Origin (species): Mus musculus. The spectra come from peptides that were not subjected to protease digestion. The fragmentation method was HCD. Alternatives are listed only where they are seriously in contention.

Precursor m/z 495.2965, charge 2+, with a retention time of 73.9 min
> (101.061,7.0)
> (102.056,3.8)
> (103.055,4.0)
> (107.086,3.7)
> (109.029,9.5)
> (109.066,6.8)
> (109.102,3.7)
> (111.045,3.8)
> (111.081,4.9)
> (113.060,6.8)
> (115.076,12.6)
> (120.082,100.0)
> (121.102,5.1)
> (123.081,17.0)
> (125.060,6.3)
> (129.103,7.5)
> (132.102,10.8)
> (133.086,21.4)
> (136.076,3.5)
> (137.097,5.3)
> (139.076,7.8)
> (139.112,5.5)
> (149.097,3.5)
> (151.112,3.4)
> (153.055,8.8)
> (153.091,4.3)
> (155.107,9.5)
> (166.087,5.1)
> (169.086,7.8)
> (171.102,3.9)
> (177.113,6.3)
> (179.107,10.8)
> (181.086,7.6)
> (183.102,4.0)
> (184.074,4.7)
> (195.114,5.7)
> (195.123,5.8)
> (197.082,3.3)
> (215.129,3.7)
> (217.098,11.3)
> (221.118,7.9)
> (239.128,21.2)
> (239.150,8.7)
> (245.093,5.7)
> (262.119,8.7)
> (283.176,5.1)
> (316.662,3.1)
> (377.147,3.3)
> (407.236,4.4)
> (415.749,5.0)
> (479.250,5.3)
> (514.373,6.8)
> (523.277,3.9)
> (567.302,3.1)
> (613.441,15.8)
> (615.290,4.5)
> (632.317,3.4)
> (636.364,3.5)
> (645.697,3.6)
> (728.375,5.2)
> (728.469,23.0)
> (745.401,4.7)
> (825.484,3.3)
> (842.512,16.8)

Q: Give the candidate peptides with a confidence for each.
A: {"FNDVRLLL": 0.99}

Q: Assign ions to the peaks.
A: 132.10 y1, 514.37 y4, 613.44 y5, 728.47 y6, 842.51 y7, 262.12 b2, 377.15 b3, 632.32 b5, 316.66 b5(2+), 745.40 b6, 825.48 y7-NH3, 245.09 b2-NH3, 615.29 b5-NH3, 728.38 b6-NH3, 120.08 F immonium

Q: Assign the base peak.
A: m/z 120.082 is labelled F immonium, which refers to the immonium ion of phenylalanine.

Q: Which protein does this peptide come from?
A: F-actin-capping protein subunit alpha-1 (Capza1, P47753), residues 33 to 40; the same sequence is also encoded elsewhere (other genes: 1).

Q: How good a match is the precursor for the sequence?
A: The calculated m/z is 495.2926, so the error is +8.0 ppm.